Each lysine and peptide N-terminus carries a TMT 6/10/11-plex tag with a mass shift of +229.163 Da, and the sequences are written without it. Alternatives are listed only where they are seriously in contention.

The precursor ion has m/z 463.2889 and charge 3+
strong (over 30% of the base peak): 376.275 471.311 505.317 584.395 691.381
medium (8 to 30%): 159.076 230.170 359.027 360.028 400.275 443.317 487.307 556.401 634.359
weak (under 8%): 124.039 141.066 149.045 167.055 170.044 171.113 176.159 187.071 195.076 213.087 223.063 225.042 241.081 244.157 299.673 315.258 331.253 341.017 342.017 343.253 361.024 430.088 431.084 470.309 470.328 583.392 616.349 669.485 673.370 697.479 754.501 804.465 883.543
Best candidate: LGALIGEEK (prob. 99%)
Calculated monoisotopic mass: 1386.8488 Da; Error: -2.8 ppm; Share of listed intensity explained: 86%; Bonds covered: 8 of 8; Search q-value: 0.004; Source protein: General odorant-binding protein 56a (Obp56a, Q9V8Y2); Taxon: Drosophila melanogaster; Measured neutral mass: 1386.845 Da
Peak assignments: 159.076 -> int. GE-28, 171.113 -> int. IG, 187.071 -> int. GE, 230.170 -> intact tag, 244.157 -> y2-18^2+, 315.258 -> a1, 343.253 -> b1, 376.275 -> y1, 400.275 -> b2, 443.317 -> a3, 471.311 -> b3, 487.307 -> y2-18, 505.317 -> y2, 556.401 -> a4, 584.395 -> b4, 616.349 -> y3-18, 634.359 -> y3, 669.485 -> a5, 673.370 -> y4-18, 691.381 -> y4, 697.479 -> b5, 754.501 -> b6, 804.465 -> y5, 883.543 -> b7

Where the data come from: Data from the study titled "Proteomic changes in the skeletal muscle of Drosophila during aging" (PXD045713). Organism: Drosophila melanogaster. The sample: run type: fraction series; strain: w1118; material: thorax (skeletal muscle), male; mixed conditions: age 1 week and 8 weeks; fraction: 3. Digestion of the proteins employed trypsin. The instrument in this experiment was Orbitrap Fusion; ions were fragmented by HCD.